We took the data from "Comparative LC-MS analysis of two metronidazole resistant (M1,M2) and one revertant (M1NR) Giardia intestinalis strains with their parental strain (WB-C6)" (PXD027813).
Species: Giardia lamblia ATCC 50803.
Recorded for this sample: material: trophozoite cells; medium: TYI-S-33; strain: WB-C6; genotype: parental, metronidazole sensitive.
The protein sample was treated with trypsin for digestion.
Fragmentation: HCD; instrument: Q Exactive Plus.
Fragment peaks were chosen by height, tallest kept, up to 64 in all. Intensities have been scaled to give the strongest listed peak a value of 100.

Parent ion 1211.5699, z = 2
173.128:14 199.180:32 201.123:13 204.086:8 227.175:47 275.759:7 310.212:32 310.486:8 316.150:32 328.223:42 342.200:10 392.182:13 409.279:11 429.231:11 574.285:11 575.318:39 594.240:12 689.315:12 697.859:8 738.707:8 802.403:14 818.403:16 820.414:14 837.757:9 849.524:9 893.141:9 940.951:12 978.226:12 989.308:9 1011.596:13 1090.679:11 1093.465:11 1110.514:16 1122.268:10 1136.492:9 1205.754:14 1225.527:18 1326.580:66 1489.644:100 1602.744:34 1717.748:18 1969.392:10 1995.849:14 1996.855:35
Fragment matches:
y4: 575.318
y6: 818.403
y8: 1110.514
y9: 1225.527
y10: 1326.580
y11: 1489.644
y12: 1602.744
y13: 1717.748
y15: 1995.849
b2: 227.175
b3: 328.223
b7: 820.414
b3-H2O: 310.212
b4-H2O: 409.279
b7-H2O: 802.403
a2: 199.180
int. TV-CO: 173.128
int. TV: 201.123
int. TVD: 316.150
int. YDI: 392.182
int. LTVD: 429.231
Proposed sequence: LLTVDYDIYTDEYNEWLEK
Match probability: 0.99
Next best: none
Mods: none
Monoisotopic mass: 2421.1264 Da
Bond coverage: 11 of 18
Neutral mass: 2421.125 Da